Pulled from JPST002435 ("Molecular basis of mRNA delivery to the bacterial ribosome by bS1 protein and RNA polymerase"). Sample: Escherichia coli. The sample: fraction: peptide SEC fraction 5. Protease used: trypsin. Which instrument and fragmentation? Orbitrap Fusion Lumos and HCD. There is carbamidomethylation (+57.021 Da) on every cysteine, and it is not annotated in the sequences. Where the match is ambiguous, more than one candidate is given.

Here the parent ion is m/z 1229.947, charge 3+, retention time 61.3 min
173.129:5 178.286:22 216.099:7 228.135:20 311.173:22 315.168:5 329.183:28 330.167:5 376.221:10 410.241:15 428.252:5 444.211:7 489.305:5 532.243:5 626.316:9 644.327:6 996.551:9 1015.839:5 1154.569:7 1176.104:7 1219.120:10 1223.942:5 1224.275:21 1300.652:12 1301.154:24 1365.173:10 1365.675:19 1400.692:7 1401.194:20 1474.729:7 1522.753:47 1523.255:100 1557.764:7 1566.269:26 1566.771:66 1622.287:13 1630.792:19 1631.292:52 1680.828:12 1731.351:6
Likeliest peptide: INTVESPFAEYSSLDELFQETYKHEQLITQK
Conf.: fairly high
Lower-ranked matches: none
Elemental formula: C166H251N39O56 | Share of listed intensity explained: 89% | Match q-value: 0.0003 | Protein match: Bacterial non-heme ferritin (ftnA, P0A9A0) | Protein positions: 70-100 | Taxon: Escherichia coli | Residues the ladder does not order: I1-N2, P7-F8, S12-K23, H24-L27, T29-K31
What each peak is: 376.221: y3, 489.305: y4, 996.551: y8, 1219.120: y20^2, 1300.652: y21^2, 1365.173: y22^2, 1400.692: y23^2, 1522.753: y25^2, 1566.269: y26^2, 1630.792: y27^2, 228.135: b2, 329.183: b3, 428.252: b4, 644.327: b6, 1557.764: y26-17^2, 1622.287: y27-17^2, 311.173: b3-18, 410.241: b4-18, 626.316: b6-18, 1223.942: precursor-18^3, 1224.275: precursor-17^3, 216.099: int NT, 315.168: int NTV, 330.167: int TVE, 444.211: int NTVE, 1301.154: y21^2 iso1, 1365.675: y22^2 iso1, 1401.194: y23^2 iso1, 1523.255: y25^2 iso1, 1566.771: y26^2 iso1, 1631.292: y27^2 iso1